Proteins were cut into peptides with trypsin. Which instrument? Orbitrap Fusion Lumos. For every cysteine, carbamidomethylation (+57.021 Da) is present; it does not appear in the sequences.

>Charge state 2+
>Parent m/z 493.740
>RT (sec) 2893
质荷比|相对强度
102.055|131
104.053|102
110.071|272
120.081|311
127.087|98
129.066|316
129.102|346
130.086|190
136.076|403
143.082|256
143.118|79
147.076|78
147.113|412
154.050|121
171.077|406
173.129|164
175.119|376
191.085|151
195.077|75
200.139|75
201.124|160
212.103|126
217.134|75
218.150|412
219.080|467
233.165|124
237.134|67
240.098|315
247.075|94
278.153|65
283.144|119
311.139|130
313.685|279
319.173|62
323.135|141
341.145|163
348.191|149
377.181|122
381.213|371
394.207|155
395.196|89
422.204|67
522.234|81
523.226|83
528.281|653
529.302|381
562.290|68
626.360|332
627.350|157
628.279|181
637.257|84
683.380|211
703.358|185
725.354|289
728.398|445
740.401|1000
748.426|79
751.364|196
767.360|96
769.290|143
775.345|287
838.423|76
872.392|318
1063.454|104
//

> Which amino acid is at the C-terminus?
R, that is, arginine.

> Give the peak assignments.
* 740.40 = y8
* 219.08 = a2
* 529.30 = y5
* 175.12 = y1
* 626.36 = y6
* 313.69 = y6²⁺
* 683.38 = y7
* 212.10 = int(GGP)
* 104.05 = imm. M
* 247.08 = b2
* 319.17 = y3

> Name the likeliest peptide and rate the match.
  DMGGPPIGSR, 99%
Likely co-fragmented peptide: EQTVFYAK (2+, m/z 493.25): y1 147.11, y2 218.15, y3 381.21, y4 528.28, y5 627.35, y6 728.40